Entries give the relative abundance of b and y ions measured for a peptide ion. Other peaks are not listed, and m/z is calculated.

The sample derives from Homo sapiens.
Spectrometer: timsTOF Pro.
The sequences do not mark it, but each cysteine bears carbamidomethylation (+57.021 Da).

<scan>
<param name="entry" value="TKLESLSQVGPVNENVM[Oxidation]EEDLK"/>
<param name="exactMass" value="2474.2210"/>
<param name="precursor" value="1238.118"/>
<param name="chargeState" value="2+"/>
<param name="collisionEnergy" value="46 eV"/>
<peak_list>
  <ion MZ="230.150" rel="100" label="b2"/>
  <ion MZ="375.224" rel="37" label="y3"/>
  <ion MZ="472.277" rel="58" label="b4"/>
  <ion MZ="672.393" rel="64" label="b6"/>
  <ion MZ="759.425" rel="26" label="b7"/>
  <ion MZ="780.344" rel="38" label="y6"/>
  <ion MZ="887.483" rel="36" label="b8"/>
  <ion MZ="986.552" rel="9" label="b9"/>
  <ion MZ="1239.694" rel="39" label="b12"/>
  <ion MZ="1353.737" rel="24" label="b13"/>
  <ion MZ="1489.684" rel="35" label="y13"/>
</peak_list>
</scan>

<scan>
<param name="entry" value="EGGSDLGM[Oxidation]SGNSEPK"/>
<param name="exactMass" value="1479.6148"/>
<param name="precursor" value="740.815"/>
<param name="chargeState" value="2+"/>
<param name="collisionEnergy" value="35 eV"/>
<peak_list>
  <ion MZ="244.166" rel="48" label="y2"/>
  <ion MZ="331.125" rel="20" label="b4"/>
  <ion MZ="373.208" rel="25" label="y3"/>
  <ion MZ="446.152" rel="100" label="b5"/>
  <ion MZ="460.240" rel="50" label="y4"/>
  <ion MZ="559.236" rel="29" label="b6"/>
  <ion MZ="574.283" rel="22" label="y5"/>
  <ion MZ="616.257" rel="21" label="b7"/>
  <ion MZ="631.305" rel="20" label="y6"/>
  <ion MZ="718.337" rel="33" label="y7"/>
  <ion MZ="763.293" rel="31" label="b8"/>
  <ion MZ="850.325" rel="6" label="b9"/>
  <ion MZ="865.372" rel="25" label="y8"/>
  <ion MZ="922.393" rel="44" label="y9"/>
  <ion MZ="1035.478" rel="32" label="y10"/>
  <ion MZ="1150.505" rel="18" label="y11"/>
  <ion MZ="1237.464" rel="6" label="b13"/>
  <ion MZ="1237.536" rel="7" label="y12"/>
</peak_list>
</scan>

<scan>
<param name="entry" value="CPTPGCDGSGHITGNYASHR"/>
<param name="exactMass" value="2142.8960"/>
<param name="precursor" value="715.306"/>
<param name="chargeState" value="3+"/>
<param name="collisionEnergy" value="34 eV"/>
<peak_list>
  <ion MZ="359.138" rel="56" label="b3"/>
  <ion MZ="509.757" rel="61" label="y9^2"/>
  <ion MZ="563.706" rel="57" label="b11^2"/>
  <ion MZ="633.310" rel="31" label="y5"/>
  <ion MZ="678.824" rel="100" label="y13^2"/>
  <ion MZ="736.337" rel="25" label="y14^2"/>
  <ion MZ="747.353" rel="39" label="y6"/>
  <ion MZ="788.270" rel="11" label="b7"/>
  <ion MZ="804.375" rel="60" label="y7"/>
  <ion MZ="844.863" rel="52" label="y16^2"/>
  <ion MZ="893.390" rel="76" label="y17^2"/>
  <ion MZ="905.422" rel="27" label="y8"/>
  <ion MZ="1299.619" rel="32" label="y12"/>
</peak_list>
</scan>

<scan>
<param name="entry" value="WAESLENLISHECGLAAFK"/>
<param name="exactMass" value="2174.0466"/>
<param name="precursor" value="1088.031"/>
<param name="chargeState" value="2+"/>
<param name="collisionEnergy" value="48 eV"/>
<peak_list>
  <ion MZ="294.181" rel="60" label="y2"/>
  <ion MZ="365.218" rel="62" label="y3"/>
  <ion MZ="436.255" rel="30" label="y4"/>
  <ion MZ="587.282" rel="100" label="b5"/>
  <ion MZ="943.452" rel="25" label="b8"/>
  <ion MZ="1119.525" rel="43" label="y10"/>
  <ion MZ="1232.609" rel="34" label="y11"/>
</peak_list>
</scan>

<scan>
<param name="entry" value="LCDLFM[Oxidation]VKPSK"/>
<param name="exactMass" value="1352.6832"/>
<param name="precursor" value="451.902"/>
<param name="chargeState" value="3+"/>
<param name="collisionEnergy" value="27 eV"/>
<peak_list>
  <ion MZ="234.145" rel="23" label="y2"/>
  <ion MZ="331.198" rel="100" label="y3"/>
  <ion MZ="353.202" rel="44" label="y6^2"/>
  <ion MZ="389.149" rel="19" label="b3"/>
  <ion MZ="426.736" rel="32" label="y7^2"/>
  <ion MZ="459.293" rel="34" label="y4"/>
  <ion MZ="502.233" rel="21" label="b4"/>
  <ion MZ="558.361" rel="34" label="y5"/>
  <ion MZ="620.807" rel="28" label="y10^2"/>
  <ion MZ="705.396" rel="32" label="y6"/>
  <ion MZ="796.337" rel="9" label="b6"/>
  <ion MZ="852.465" rel="22" label="y7"/>
  <ion MZ="965.549" rel="13" label="y8"/>
</peak_list>
</scan>

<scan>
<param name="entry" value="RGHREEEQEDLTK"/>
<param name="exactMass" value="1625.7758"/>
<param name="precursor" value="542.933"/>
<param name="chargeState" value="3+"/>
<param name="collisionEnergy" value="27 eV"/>
<peak_list>
  <ion MZ="248.160" rel="18" label="y2"/>
  <ion MZ="447.712" rel="51" label="b7^2"/>
  <ion MZ="507.290" rel="38" label="b4"/>
  <ion MZ="511.742" rel="28" label="b8^2"/>
  <ion MZ="576.263" rel="27" label="b9^2"/>
  <ion MZ="633.777" rel="100" label="b10^2"/>
  <ion MZ="690.319" rel="28" label="b11^2"/>
  <ion MZ="733.373" rel="4" label="y6"/>
  <ion MZ="735.845" rel="27" label="y12^2"/>
</peak_list>
</scan>

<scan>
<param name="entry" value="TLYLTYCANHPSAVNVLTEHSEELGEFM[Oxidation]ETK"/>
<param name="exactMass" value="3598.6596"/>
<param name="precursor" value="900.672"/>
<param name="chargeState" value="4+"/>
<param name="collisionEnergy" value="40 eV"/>
<peak_list>
  <ion MZ="215.139" rel="55" label="b2"/>
  <ion MZ="377.203" rel="56" label="y3"/>
  <ion MZ="378.202" rel="71" label="b3"/>
  <ion MZ="491.286" rel="46" label="b4"/>
  <ion MZ="592.334" rel="99" label="b5"/>
  <ion MZ="671.307" rel="58" label="y5"/>
  <ion MZ="726.819" rel="81" label="y12^2"/>
  <ion MZ="796.382" rel="64" label="b14^2"/>
  <ion MZ="853.404" rel="94" label="b15^2"/>
  <ion MZ="857.371" rel="51" label="y7"/>
  <ion MZ="970.455" rel="16" label="y8"/>
  <ion MZ="1054.496" rel="69" label="y18^2"/>
  <ion MZ="1099.498" rel="65" label="y9"/>
  <ion MZ="1100.508" rel="29" label="b9"/>
  <ion MZ="1133.531" rel="100" label="y20^2"/>
  <ion MZ="1182.057" rel="50" label="y21^2"/>
  <ion MZ="1250.587" rel="98" label="y22^2"/>
  <ion MZ="1251.092" rel="75" label="b22^2"/>
  <ion MZ="1315.572" rel="48" label="y11"/>
</peak_list>
</scan>

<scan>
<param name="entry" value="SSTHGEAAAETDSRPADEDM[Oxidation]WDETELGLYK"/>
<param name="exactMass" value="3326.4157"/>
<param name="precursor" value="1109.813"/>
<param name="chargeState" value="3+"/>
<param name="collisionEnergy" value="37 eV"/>
<peak_list>
  <ion MZ="310.176" rel="100" label="y2"/>
  <ion MZ="413.178" rel="66" label="b4"/>
  <ion MZ="470.199" rel="70" label="b5"/>
  <ion MZ="593.366" rel="78" label="y5"/>
  <ion MZ="670.279" rel="70" label="b7"/>
  <ion MZ="741.316" rel="91" label="b8"/>
  <ion MZ="823.456" rel="89" label="y7"/>
  <ion MZ="952.499" rel="97" label="y8"/>
  <ion MZ="1143.497" rel="74" label="y19^2"/>
  <ion MZ="1157.471" rel="39" label="b12"/>
  <ion MZ="1188.469" rel="30" label="b22^2"/>
  <ion MZ="1368.036" rel="33" label="b25^2"/>
  <ion MZ="1458.130" rel="64" label="y26^2"/>
</peak_list>
</scan>

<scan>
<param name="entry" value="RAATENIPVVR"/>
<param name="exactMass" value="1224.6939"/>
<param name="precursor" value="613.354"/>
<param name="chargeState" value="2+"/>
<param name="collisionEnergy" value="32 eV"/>
<peak_list>
  <ion MZ="400.230" rel="60" label="b4"/>
  <ion MZ="470.309" rel="65" label="y4"/>
  <ion MZ="529.273" rel="32" label="b5"/>
  <ion MZ="643.316" rel="73" label="b6"/>
  <ion MZ="697.436" rel="56" label="y6"/>
  <ion MZ="756.400" rel="21" label="b7"/>
  <ion MZ="826.478" rel="26" label="y7"/>
  <ion MZ="853.453" rel="10" label="b8"/>
  <ion MZ="927.526" rel="100" label="y8"/>
  <ion MZ="952.521" rel="49" label="b9"/>
  <ion MZ="1051.589" rel="41" label="b10"/>
  <ion MZ="1069.600" rel="21" label="y10"/>
</peak_list>
</scan>

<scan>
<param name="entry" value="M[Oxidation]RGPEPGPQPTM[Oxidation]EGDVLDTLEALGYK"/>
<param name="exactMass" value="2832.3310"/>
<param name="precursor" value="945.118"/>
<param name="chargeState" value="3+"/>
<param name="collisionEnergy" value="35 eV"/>
<peak_list>
  <ion MZ="310.176" rel="29" label="y2"/>
  <ion MZ="367.198" rel="74" label="y3"/>
  <ion MZ="480.282" rel="53" label="y4"/>
  <ion MZ="532.253" rel="48" label="b10^2"/>
  <ion MZ="551.319" rel="61" label="y5"/>
  <ion MZ="582.777" rel="60" label="b11^2"/>
  <ion MZ="587.261" rel="70" label="b5"/>
  <ion MZ="611.340" rel="67" label="y11^2"/>
  <ion MZ="680.361" rel="38" label="y6"/>
  <ion MZ="720.816" rel="83" label="b13^2"/>
  <ion MZ="741.335" rel="34" label="b7"/>
  <ion MZ="761.885" rel="69" label="y14^2"/>
  <ion MZ="806.840" rel="10" label="b15^2"/>
  <ion MZ="835.403" rel="78" label="y15^2"/>
  <ion MZ="856.374" rel="100" label="b16^2"/>
  <ion MZ="894.493" rel="35" label="y8"/>
  <ion MZ="912.916" rel="51" label="b17^2"/>
  <ion MZ="934.453" rel="73" label="y17^2"/>
  <ion MZ="966.446" rel="41" label="b9"/>
  <ion MZ="970.430" rel="33" label="b18^2"/>
  <ion MZ="1009.520" rel="52" label="y9"/>
  <ion MZ="1020.954" rel="52" label="b19^2"/>
  <ion MZ="1047.009" rel="11" label="y19^2"/>
  <ion MZ="1063.499" rel="26" label="b10"/>
  <ion MZ="1077.496" rel="54" label="b20^2"/>
  <ion MZ="1122.604" rel="32" label="y10"/>
  <ion MZ="1124.046" rel="73" label="y21^2"/>
  <ion MZ="1142.017" rel="53" label="b21^2"/>
  <ion MZ="1177.536" rel="66" label="b22^2"/>
  <ion MZ="1221.672" rel="36" label="y11"/>
  <ion MZ="1262.588" rel="56" label="b24^2"/>
  <ion MZ="1265.604" rel="42" label="y24^2"/>
  <ion MZ="1311.582" rel="11" label="b12"/>
  <ion MZ="1336.699" rel="12" label="y12"/>
</peak_list>
</scan>

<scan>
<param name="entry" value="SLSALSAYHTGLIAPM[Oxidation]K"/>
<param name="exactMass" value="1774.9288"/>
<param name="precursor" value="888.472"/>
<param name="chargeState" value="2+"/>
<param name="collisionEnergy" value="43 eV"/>
<peak_list>
  <ion MZ="288.155" rel="60" label="b3"/>
  <ion MZ="294.148" rel="45" label="y2"/>
  <ion MZ="359.193" rel="45" label="b4"/>
  <ion MZ="391.201" rel="55" label="y3"/>
  <ion MZ="462.238" rel="100" label="y4"/>
  <ion MZ="472.277" rel="38" label="b5"/>
  <ion MZ="559.309" rel="43" label="b6"/>
  <ion MZ="575.322" rel="39" label="y5"/>
  <ion MZ="630.346" rel="55" label="b7"/>
  <ion MZ="688.406" rel="36" label="y6"/>
  <ion MZ="745.428" rel="8" label="y7"/>
  <ion MZ="793.409" rel="31" label="b8"/>
  <ion MZ="846.475" rel="41" label="y8"/>
  <ion MZ="930.468" rel="45" label="b9"/>
  <ion MZ="983.534" rel="51" label="y9"/>
  <ion MZ="1031.516" rel="28" label="b10"/>
  <ion MZ="1146.598" rel="81" label="y10"/>
  <ion MZ="1201.621" rel="59" label="b12"/>
  <ion MZ="1217.635" rel="9" label="y11"/>
  <ion MZ="1304.667" rel="37" label="y12"/>
  <ion MZ="1314.705" rel="48" label="b13"/>
  <ion MZ="1385.742" rel="17" label="b14"/>
  <ion MZ="1417.751" rel="36" label="y13"/>
  <ion MZ="1488.788" rel="48" label="y14"/>
</peak_list>
</scan>

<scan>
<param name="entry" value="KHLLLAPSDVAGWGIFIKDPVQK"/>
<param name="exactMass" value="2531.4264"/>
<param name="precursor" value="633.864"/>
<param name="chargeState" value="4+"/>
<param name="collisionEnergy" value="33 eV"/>
<peak_list>
  <ion MZ="266.161" rel="3" label="b2"/>
  <ion MZ="275.171" rel="14" label="y2"/>
  <ion MZ="303.210" rel="13" label="b5^2"/>
  <ion MZ="374.240" rel="9" label="y3"/>
  <ion MZ="379.245" rel="10" label="b3"/>
  <ion MZ="387.255" rel="14" label="b7^2"/>
  <ion MZ="471.293" rel="100" label="y4"/>
  <ion MZ="488.285" rel="17" label="b9^2"/>
  <ion MZ="492.329" rel="9" label="b4"/>
  <ion MZ="544.329" rel="14" label="y9^2"/>
  <ion MZ="572.840" rel="15" label="y10^2"/>
  <ion MZ="573.338" rel="15" label="b11^2"/>
  <ion MZ="586.320" rel="9" label="y5"/>
  <ion MZ="601.848" rel="15" label="b12^2"/>
  <ion MZ="605.413" rel="18" label="b5"/>
  <ion MZ="665.880" rel="21" label="y11^2"/>
  <ion MZ="676.450" rel="51" label="b6"/>
  <ion MZ="694.390" rel="30" label="y12^2"/>
  <ion MZ="694.888" rel="31" label="b13^2"/>
  <ion MZ="714.414" rel="25" label="y6"/>
  <ion MZ="723.399" rel="8" label="b14^2"/>
  <ion MZ="729.909" rel="10" label="y13^2"/>
  <ion MZ="779.443" rel="7" label="y14^2"/>
  <ion MZ="827.499" rel="3" label="y7"/>
  <ion MZ="836.956" rel="7" label="y15^2"/>
  <ion MZ="860.535" rel="17" label="b8"/>
  <ion MZ="880.473" rel="3" label="y16^2"/>
  <ion MZ="928.999" rel="14" label="y17^2"/>
  <ion MZ="974.567" rel="16" label="y8"/>
  <ion MZ="975.562" rel="12" label="b9"/>
  <ion MZ="1031.578" rel="11" label="b19^2"/>
  <ion MZ="1074.631" rel="3" label="b10"/>
  <ion MZ="1144.672" rel="11" label="y10"/>
  <ion MZ="1145.668" rel="10" label="b11"/>
  <ion MZ="1387.773" rel="13" label="y12"/>
  <ion MZ="1388.769" rel="7" label="b13"/>
</peak_list>
</scan>

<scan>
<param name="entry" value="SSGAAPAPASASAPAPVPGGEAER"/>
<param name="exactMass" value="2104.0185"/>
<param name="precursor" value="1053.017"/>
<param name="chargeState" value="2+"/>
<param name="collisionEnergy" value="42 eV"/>
<peak_list>
  <ion MZ="232.093" rel="24" label="b3"/>
  <ion MZ="303.130" rel="24" label="b4"/>
  <ion MZ="374.167" rel="48" label="b5"/>
  <ion MZ="375.199" rel="32" label="y3"/>
  <ion MZ="471.220" rel="57" label="b6"/>
  <ion MZ="504.241" rel="41" label="y4"/>
  <ion MZ="542.257" rel="75" label="b7"/>
  <ion MZ="561.263" rel="30" label="y5"/>
  <ion MZ="618.284" rel="29" label="y6"/>
  <ion MZ="639.310" rel="23" label="b8"/>
  <ion MZ="710.347" rel="60" label="b9"/>
  <ion MZ="715.337" rel="100" label="y7"/>
  <ion MZ="797.379" rel="14" label="b10"/>
  <ion MZ="814.405" rel="35" label="y8"/>
  <ion MZ="868.416" rel="32" label="b11"/>
  <ion MZ="911.458" rel="29" label="y9"/>
  <ion MZ="955.448" rel="25" label="b12"/>
  <ion MZ="1026.485" rel="52" label="b13"/>
  <ion MZ="1079.548" rel="30" label="y11"/>
  <ion MZ="1150.585" rel="16" label="y12"/>
  <ion MZ="1194.575" rel="27" label="b15"/>
  <ion MZ="1237.617" rel="19" label="y13"/>
  <ion MZ="1308.654" rel="30" label="y14"/>
  <ion MZ="1390.696" rel="28" label="b17"/>
  <ion MZ="1395.686" rel="33" label="y15"/>
  <ion MZ="1466.723" rel="15" label="y16"/>
  <ion MZ="1563.776" rel="16" label="y17"/>
  <ion MZ="1634.813" rel="7" label="y18"/>
</peak_list>
</scan>